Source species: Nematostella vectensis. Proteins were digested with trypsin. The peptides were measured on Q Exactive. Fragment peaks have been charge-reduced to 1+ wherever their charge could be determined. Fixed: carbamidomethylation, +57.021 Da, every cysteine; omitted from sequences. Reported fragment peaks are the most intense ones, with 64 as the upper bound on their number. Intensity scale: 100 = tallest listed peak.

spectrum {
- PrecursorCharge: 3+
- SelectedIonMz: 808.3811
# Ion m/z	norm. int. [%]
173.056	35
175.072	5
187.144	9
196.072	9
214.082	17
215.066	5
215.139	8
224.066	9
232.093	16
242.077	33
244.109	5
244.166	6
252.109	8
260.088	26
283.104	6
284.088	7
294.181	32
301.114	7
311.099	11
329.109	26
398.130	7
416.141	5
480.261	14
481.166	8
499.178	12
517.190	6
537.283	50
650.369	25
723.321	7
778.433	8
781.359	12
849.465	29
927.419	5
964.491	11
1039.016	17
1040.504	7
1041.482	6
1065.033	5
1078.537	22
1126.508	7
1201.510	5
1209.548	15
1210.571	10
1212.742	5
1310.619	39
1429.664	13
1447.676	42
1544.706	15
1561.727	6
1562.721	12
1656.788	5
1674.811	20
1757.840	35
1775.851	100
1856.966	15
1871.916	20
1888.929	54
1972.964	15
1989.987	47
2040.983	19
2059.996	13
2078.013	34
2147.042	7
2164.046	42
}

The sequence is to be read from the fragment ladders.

For the precursor at m/z 808.3811 in charge state 3+, the neutral mass is 2422.121 Da.

y series | from C-terminus | start H2O + H+ (19.018):
y2 294.181: +275.163 = a gap that could be F + K
y3 480.261: +186.080 = W
y4 537.283: +57.022 = G
y5 650.369: +113.086 = L/I
y6 778.433: +128.064 = Q
y7 849.465: +71.032 = A
y8 964.491: +115.026 = D
y9 1078.537: +114.046 = N
y11 1310.619: +232.082 = a gap that could be M + T
y12 1447.676: +137.057 = H
y13 1561.727: +114.051 = N
y14 1674.811: +113.084 = L/I
y15 1775.851: +101.040 = T
y16 1888.929: +113.078 = L/I
y17 1989.987: +101.058 = T
y19 2164.046: +174.059 = a gap consistent with S + S
From the final y ion to the whole peptide (MH+): 259.08 = a gap that could be C(+57.02) + V, or M + Q

Reading the b ions from the N-terminus, with a proton (1.007) as the start:
b2 173.056: +172.049 = a gap that could be D + G
b3 260.088: +87.032 = S

These singly charged ions give only part of the sequence: {172.049}S{174.059}TLTLNH{232.082}NDAQLGW{275.163}. L is written for L/I.

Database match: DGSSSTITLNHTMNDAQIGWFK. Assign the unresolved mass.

DG weighs 172.048, for the gap of 172.049.
SS weighs 174.064, for the gap of 174.059.
TM weighs 232.088, for the gap of 232.082.
FK weighs 275.163, for the gap of 275.163.
The peptide's calculated mass is 2422.122 Da.

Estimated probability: 99%
Matched peaks:
- 1775.851: y15
- 1888.929: y16
- 537.283: y4
- 1989.987: y17
- 1447.676: y12
- 2164.046: y19
- 1310.619: y11
- 1757.840: y15-H2O
- 173.056: b2
- 242.077: b3-H2O
- 294.181: y2
- 849.465: y7
- 329.109: b4-H2O
- 260.088: b3
- 650.369: y5
- 1078.537: y9
- 1674.811: y14
- 1871.916: y16-NH3
- 1039.016: y18^2+
- 232.093: a3
- 1972.964: y17-NH3
- 1544.706: y13-NH3
- 480.261: y3
- 2059.996: y18-NH3
- 1429.664: y12-H2O
- 781.359: y13^2+
- 964.491: y8
- 187.144: int(TI-CO)
- 778.433: y6
- 215.139: int(TI)
- 252.109: int(NH)
- 2147.042: y19-NH3
- 301.114: int(NDA)
- 1561.727: y13
- 517.190: b6-H2O
- 416.141: b5-H2O
- 1656.788: y14-H2O
- 175.072: int(SS)
- 244.109: int(GW)